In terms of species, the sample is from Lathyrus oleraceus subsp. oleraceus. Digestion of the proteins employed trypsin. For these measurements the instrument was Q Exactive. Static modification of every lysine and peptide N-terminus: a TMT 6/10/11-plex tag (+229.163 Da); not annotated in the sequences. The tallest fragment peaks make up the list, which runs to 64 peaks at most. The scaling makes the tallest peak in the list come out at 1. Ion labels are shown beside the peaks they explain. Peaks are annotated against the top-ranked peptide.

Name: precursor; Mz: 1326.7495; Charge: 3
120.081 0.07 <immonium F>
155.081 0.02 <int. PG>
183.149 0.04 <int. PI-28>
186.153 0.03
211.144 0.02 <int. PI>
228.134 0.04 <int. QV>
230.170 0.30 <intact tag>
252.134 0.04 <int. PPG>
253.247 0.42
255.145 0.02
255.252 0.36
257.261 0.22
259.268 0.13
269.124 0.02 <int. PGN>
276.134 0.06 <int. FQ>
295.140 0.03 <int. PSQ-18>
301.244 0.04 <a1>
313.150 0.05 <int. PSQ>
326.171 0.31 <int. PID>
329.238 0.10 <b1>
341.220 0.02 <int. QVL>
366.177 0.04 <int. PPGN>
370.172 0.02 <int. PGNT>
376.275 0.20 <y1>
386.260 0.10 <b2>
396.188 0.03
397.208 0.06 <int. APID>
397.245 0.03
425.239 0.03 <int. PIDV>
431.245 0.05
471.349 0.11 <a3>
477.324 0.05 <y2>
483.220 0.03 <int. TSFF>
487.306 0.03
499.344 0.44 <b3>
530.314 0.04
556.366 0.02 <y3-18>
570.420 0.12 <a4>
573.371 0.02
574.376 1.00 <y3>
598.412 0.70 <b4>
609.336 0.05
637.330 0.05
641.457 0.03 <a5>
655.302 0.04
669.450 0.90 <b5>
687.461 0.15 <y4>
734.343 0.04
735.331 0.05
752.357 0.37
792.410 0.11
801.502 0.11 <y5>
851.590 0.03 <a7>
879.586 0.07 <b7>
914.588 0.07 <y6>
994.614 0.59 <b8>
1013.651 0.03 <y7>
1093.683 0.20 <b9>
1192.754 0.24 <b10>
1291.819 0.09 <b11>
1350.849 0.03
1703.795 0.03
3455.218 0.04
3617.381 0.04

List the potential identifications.
VGLVAPIDVVVPPGNTGLDPSQTSFFQVLNIPTK [very high, 99%]

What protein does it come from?
60S acidic ribosomal protein P0 (KIW84_050911, A0A9D4WML5, Pisum sativum), residues 116 to 149; it is shared, with other genes numbering 1.

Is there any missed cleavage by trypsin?
No missed cleavages.

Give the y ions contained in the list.
y1, y2, y3, y4, y5, y6 and y7.